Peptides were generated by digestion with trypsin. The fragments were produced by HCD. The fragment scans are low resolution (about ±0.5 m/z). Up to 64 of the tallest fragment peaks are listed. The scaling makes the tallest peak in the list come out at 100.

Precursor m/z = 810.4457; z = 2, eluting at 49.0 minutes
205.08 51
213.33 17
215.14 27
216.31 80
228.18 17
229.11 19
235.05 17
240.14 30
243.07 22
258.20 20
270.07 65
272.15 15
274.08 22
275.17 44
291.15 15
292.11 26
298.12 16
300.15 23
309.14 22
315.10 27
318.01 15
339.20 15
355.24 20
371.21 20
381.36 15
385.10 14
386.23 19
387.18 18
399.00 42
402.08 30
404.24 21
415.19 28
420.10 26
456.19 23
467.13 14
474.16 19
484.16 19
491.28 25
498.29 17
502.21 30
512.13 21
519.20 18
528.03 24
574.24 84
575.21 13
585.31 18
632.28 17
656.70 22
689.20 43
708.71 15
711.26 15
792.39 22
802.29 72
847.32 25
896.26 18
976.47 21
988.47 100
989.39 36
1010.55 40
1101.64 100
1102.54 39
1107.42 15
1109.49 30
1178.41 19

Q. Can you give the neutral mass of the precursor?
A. M = (m/z − 1.00728) × 2 = 1618.877 Da.

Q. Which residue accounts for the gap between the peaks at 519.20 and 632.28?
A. A difference of 113.08 is observed; it matches leucine or isoleucine (L/I), residue mass 113.08.

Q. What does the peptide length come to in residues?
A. Its length is 14 residues.

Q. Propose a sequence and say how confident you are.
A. GFSQVLWLDGIEKK
Conf.: firm, 99%

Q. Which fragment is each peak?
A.
205.08  b2
258.20  y2-NH3
274.08  b3-H2O
275.17  y2
292.11  b3
386.23  y3-H2O
402.08  b4-H2O or y7++
404.24  y3
420.10  b4
491.28  a5
502.21  b5-NH3
519.20  b5
574.24  y5
575.21  y5 13C
632.28  b6
689.20  y6
802.29  y7
988.47  y8
989.39  y8 13C
1101.64  y9
1102.54  y9 13C